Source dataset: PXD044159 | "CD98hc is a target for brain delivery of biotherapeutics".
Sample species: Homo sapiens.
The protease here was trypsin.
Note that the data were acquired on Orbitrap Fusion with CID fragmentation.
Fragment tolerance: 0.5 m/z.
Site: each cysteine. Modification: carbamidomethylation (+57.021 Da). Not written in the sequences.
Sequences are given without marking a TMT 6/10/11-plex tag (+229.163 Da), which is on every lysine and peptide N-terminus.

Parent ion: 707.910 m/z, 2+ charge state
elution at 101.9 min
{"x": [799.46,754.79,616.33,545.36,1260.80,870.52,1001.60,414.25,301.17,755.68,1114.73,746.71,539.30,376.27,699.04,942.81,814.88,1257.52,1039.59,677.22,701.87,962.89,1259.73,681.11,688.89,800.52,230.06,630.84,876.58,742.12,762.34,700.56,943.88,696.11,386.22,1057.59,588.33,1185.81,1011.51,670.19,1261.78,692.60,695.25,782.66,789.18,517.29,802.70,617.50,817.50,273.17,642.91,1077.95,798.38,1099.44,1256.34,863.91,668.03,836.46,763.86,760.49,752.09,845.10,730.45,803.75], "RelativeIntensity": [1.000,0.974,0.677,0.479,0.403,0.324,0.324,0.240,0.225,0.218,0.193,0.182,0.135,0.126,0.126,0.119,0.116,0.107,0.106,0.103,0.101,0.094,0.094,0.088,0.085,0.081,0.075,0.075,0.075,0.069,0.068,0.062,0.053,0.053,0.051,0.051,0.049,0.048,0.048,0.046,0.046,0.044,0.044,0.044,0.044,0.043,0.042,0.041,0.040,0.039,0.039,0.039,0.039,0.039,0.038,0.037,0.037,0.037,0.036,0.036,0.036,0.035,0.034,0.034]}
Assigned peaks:
- y1 +K, 376.27
- y2 +Y, 539.30
- y4 +PY, 799.46
- y5 +A, 870.52
- y6 +M, 1001.60
- y7 +L, 1114.73
- b1 +A, 301.17
- b2 +L, 414.25
- b3 +M, 545.36
- b4 +A, 616.33
- b6 +PY, 876.58
- b7 +Y, 1039.59
- a1, 273.17
- a2, 386.22
- a3, 517.29
- a4, 588.33
- a7, 1011.51
- p-H2O++, 699.04
- b4 M+1, 617.50
- y4 M+1, 800.52
Ranking:
* ALMAPYYK (near certain)
Molecular formula: C62[13C]8H109N11[15N]2O15S
Theoretical neutral mass: 1413.8096 Da
Explained intensity: 52%
Bonds covered: 6 of 7
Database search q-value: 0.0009